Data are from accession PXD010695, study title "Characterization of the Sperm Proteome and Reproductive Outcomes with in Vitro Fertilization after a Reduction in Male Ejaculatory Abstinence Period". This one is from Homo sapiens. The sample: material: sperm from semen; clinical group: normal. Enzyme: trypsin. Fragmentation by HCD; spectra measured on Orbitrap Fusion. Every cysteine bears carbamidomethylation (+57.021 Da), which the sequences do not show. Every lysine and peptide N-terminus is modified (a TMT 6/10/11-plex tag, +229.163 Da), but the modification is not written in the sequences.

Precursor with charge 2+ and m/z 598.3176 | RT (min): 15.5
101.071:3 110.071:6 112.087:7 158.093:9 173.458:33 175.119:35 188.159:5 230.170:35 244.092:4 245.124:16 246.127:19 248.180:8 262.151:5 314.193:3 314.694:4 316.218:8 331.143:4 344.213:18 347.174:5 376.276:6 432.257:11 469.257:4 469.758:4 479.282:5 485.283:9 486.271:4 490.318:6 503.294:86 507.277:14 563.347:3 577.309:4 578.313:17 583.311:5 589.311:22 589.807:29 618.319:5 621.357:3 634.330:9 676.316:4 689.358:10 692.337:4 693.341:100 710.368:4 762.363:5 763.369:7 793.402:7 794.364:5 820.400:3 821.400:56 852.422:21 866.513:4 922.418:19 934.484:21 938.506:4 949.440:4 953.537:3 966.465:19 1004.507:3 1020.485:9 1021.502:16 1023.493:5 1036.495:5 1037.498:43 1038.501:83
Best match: NYADQISR 0.99
Modified residues: only the fixed ones
Formula: C48[13C]4H83N14[15N]O17
Monoisotopic mass: 1194.6196 Da
Explained intensity: 59%
Cleavages seen: 7 of 7
Neutral mass: 1194.621 Da
Peak labels: y1 (175.119) | y2 (262.151) | y4 (503.294) | y5 (618.319) | y6 (689.358) | y7 (852.422) | b1 (344.213) | b2 (507.277) | b3 (578.313) | b4 (693.341) | b5 (821.400) | b6 (934.484) | y1-NH3 (158.093) | y2-NH3 (245.124) | y4-H2O (485.283) | y4-NH3 (486.271) | b4-NH3 (676.316) | a1 (316.218) | a2 (479.282) | a5 (793.402) | p-H2O 2+ (589.311) | p-NH3 2+ (589.807) | int. DQ (244.092) | Imm-Q (101.071) | Imm-R-NH3 (112.087) | intact tag (230.170)